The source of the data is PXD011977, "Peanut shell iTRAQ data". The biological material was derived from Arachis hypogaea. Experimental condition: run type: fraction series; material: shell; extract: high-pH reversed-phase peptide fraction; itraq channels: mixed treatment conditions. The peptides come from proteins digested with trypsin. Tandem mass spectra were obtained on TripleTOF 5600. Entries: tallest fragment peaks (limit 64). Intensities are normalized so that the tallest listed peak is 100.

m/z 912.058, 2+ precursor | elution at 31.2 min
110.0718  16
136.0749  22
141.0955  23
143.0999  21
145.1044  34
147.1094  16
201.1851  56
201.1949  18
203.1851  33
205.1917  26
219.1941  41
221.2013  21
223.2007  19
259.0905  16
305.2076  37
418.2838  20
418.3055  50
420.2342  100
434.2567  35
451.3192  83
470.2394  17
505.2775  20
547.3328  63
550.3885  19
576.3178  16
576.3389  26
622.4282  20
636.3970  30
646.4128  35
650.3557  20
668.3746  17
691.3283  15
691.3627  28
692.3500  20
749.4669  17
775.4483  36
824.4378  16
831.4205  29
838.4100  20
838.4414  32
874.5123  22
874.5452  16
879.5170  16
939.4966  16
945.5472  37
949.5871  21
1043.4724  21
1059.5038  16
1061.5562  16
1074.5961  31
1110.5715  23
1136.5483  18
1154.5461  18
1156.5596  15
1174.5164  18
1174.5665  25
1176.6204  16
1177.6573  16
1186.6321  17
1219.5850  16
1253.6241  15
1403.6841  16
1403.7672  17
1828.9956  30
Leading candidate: (+304.21)-LEVEVAELGQK(+304.21) (prob. 0.99)
Formula: C67[13C]14H139N19[15N]2O25
Intensity explained: 21%
Measured neutral mass: 1822.101 Da
Peak assignments:
451.3192 y1
547.3328 b2
636.3970 y3
646.4128 b3
775.4483 b4
874.5123 b5
945.5472 b6
1074.5961 b7
1177.6573 y8